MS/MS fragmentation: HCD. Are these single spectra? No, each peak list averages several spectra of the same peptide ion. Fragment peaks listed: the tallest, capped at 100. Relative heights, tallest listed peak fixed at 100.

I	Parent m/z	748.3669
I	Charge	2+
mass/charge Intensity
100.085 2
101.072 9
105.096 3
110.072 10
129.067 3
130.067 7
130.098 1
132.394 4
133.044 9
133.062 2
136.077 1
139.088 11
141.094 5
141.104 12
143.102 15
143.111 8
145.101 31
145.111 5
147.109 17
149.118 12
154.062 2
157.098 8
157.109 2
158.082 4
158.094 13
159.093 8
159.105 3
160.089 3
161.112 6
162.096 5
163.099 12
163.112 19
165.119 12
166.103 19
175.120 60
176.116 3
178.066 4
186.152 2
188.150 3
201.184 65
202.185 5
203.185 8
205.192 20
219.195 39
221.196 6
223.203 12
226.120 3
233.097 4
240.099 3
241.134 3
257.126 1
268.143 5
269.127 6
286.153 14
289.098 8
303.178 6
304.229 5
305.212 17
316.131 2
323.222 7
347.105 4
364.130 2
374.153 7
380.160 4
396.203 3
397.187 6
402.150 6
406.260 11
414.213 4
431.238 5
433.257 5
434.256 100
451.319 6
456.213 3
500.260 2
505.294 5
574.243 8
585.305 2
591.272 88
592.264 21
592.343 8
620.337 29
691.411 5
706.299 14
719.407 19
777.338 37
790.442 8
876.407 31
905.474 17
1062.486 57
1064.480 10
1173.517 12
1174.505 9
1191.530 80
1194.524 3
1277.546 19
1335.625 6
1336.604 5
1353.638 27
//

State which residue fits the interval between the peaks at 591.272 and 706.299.
Observed 115.027, residue mass 115.027, matched to aspartate (D).

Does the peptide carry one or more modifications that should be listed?
Yes, list an iTRAQ 8-plex tag on the N-terminus and carbamidomethylation on C6.

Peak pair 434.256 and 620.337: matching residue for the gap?
Spacing 186.081 -> tryptophan (W), residue mass 186.079.

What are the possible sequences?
{"[+304.2054]-EWVADC[+57.0215]QQR": "high"}

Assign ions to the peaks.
[(101.07, "imm Q"), (133.04, "imm C(cam)"), (157.11, "y(1)-H2O"), (158.09, "y(1)-NH3"), (159.09, "imm W"), (175.12, "y(1)"), (257.13, "internal-QQ"), (286.15, "y(2)-NH3"), (289.10, "internal-C[+57.0215]Q"), (303.18, "y(2)"), (305.21, "cleaved tag"), (347.11, "internal-ADC[+57.0215]"), (406.26, "a(1)"), (414.21, "y(3)-NH3"), (431.24, "y(3)"), (434.26, "b(1)"), (574.24, "y(4)-NH3"), (591.27, "y(4)"), (592.34, "a(2)"), (620.34, "b(2)"), (691.41, "a(3)"), (706.30, "y(5)"), (719.41, "b(3)"), (777.34, "y(6)"), (790.44, "b(4)"), (876.41, "y(7)"), (905.47, "b(5)"), (1062.49, "y(8)")]

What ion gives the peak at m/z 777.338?
The ion y(6) accounts for m/z 777.338: the last 6 residues (ADCQQR), charge 1+.